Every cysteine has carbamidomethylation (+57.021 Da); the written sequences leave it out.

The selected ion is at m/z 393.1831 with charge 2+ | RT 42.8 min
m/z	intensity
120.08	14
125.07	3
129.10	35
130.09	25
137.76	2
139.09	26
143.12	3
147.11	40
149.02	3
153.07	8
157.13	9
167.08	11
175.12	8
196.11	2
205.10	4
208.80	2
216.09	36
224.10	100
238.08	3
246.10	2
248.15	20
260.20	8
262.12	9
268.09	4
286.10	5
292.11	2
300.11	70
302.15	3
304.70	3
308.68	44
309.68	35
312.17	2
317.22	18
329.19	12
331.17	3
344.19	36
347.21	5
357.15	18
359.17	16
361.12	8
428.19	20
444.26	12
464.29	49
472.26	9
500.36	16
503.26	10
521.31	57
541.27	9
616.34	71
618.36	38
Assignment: S(ph)PGFGIK
Conf.: 99%
Mods: phosphorylation on S1
Elemental formula: C33H53N8O12P
Calculated monoisotopic mass: 784.3521 Da
Mass error: -0.5 ppm
Protein match: Pre-mRNA-processing factor 40 homolog B (PRPF40B, Q6NWY9)
Position in protein: 832-838
Neutral mass: 784.352 Da
Order taken from the database: none
Interpreted peaks: 120.08 F immonium, 129.10 y1-H2O, 130.09 y1-NH3, 147.11 y1, 167.08 b2-H3PO4, 205.10 int(GF), 224.10 b3-H3PO4, 260.20 y2, 262.12 int(GFG), 302.15 int(PGF), 309.68 y6^2+, 317.22 y3, 344.19 precursor-H3PO4^2+, 359.17 int(PGFG), 428.19 b5-H3PO4, 464.29 y4, 472.26 int(PGFGI), 521.31 y5, 541.27 b6-H3PO4, 618.36 y6

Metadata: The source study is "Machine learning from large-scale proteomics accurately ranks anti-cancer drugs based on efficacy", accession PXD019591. Species sampled: Homo sapiens. The enzyme used for digestion was trypsin. The spectra were recorded on Q Exactive Plus.